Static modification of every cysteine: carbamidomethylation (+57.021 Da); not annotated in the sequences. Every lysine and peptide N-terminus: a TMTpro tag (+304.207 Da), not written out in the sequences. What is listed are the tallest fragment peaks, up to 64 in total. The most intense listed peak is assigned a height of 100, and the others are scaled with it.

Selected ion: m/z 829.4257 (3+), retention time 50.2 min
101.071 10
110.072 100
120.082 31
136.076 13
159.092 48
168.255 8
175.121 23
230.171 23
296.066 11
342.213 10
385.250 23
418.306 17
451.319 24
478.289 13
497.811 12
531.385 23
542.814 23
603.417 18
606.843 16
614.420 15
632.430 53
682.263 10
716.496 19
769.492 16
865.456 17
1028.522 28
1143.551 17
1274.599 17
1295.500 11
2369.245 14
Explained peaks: y1 +R at 175.121, y8 at 865.456, y9 +Y at 1028.522, y10 +D at 1143.551, y11 +M at 1274.599, b1 +L at 418.306, b2 +L at 531.385, b3 +T at 632.430, b4 +H at 769.492, b4(2+) at 385.250, b5(2+) +W at 478.289, b6(2+) +E at 542.814, b7(2+) +Q at 606.843, b3-H2O at 614.420, immonium Q at 101.071, immonium H at 110.072, immonium F at 120.082, immonium Y at 136.076, immonium W at 159.092
Sequence: LLTHWEQMDYGVQFTASR
Confidence: firm
Mods: only the fixed ones; Precursor error: +6.8 ppm; Share of listed intensity explained: 76%; Backbone bonds with an ion: 11 of 17; Protein's organism: Mus musculus; Order not fixed by the main ion series: G11-S17

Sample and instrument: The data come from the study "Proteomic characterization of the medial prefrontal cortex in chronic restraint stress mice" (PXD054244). Derived from Mus musculus. Sample details: material: medial prefrontal cortex. Protein digestion was performed with trypsin. Source instrument: Orbitrap Fusion Lumos.